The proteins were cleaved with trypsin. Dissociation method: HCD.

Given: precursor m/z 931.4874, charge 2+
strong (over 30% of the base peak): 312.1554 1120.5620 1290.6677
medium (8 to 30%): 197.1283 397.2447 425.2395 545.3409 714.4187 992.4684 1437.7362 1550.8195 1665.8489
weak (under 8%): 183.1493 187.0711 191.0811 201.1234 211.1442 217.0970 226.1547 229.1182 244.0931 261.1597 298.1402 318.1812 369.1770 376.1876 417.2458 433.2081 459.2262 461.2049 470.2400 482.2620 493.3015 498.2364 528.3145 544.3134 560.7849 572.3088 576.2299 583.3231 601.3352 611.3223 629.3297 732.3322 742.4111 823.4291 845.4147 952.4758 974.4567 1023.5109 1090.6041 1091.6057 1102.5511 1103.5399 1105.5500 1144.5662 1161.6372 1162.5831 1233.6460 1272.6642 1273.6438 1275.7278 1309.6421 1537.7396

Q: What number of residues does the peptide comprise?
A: It has 16 residues.

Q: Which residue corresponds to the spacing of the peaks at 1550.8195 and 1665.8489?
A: The gap is 115.0294, which matches aspartate (D), residue mass 115.0269.

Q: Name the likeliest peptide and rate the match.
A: PVDLFGLPAEYDRLEK, firm

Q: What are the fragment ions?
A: 1120.5620 y9, 312.1554 b3, 1290.6677 y11, 1437.7362 y12, 545.3409 y4, 425.2395 b4, 397.2447 a4, 1665.8489 y14, 197.1283 b2, 714.4187 a7, 1550.8195 y13, 1233.6460 y10, 823.4291 y6, 1102.5511 y9-18, 1103.5399 y9-17, 433.2081 DLFG internal, 629.3297 b6, 544.3134 a5, 229.1182 DL internal, 572.3088 b5, 318.1812 LFG internal, 376.1876 DLF internal, 952.4758 y7, 742.4111 b7, 732.3322 PAEYDR internal, 560.7849 y9^2, 1273.6438 y11-17, 1023.5109 y8, 201.1234 DL-28 internal, 601.3352 a6, 611.3223 b6-18, 298.1402 PAE internal, 1272.6642 y11-18, 528.3145 y4-17, 576.2299 PAEYD internal, 461.2049 PAEY internal, 211.1442 LP internal, 261.1597 LF internal, 183.1493 LP-28 internal

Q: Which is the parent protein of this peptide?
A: DegT/DnrJ/EryC1/StrS family protein (CT1477, Q8KCE5), residues 134 to 149.

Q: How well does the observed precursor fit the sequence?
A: -1.0 ppm, based on a calculated m/z of 931.4884.